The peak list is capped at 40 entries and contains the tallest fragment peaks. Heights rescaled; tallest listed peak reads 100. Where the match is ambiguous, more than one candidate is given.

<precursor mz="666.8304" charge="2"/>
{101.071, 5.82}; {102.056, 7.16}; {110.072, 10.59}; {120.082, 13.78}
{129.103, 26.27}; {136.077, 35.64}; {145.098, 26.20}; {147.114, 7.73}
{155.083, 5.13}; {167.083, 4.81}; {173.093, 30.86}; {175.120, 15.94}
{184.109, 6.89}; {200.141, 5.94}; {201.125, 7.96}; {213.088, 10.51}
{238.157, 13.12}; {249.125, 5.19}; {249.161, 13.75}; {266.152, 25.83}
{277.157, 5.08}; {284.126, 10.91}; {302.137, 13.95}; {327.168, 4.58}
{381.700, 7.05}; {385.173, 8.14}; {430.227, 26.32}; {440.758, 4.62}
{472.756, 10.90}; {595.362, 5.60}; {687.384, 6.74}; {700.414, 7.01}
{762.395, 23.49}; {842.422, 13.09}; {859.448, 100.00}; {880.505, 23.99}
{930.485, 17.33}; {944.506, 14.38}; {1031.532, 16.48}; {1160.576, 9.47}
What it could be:
* TAETAPPNFTQR, probability 99%
Mods: none | Chemical formula: C57H89N17O20 | Precursor error: -0.5 ppm | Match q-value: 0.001 | Specificity: one end was not made by the enzyme | Order not fixed by the main ion series: T1-A2, P7-Q11
Identified fragments: 101.071 [imm(Q)], 102.056 [imm(E)], 120.082 [imm(F)], 145.098 [a2], 155.083 [b2-H2O], 173.093 [b2], 175.120 [y1], 249.125 [int FT], 266.152 [int APP], 284.126 [b3-H2O], 302.137 [b3], 381.700 [y6^2], 385.173 [b4-H2O], 430.227 [y7^2], 762.395 [y6], 842.422 [y7-NH3], 859.448 [y7], 930.485 [y8], 1031.532 [y9], 1160.576 [y10]

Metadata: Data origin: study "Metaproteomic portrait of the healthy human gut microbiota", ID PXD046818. Sample details: organism: human gut metagenome; material: feces; clinical group: healthy. Enzyme used for proteolysis: trypsin. The instrument in this experiment was orbitrap; ions were fragmented by HCD.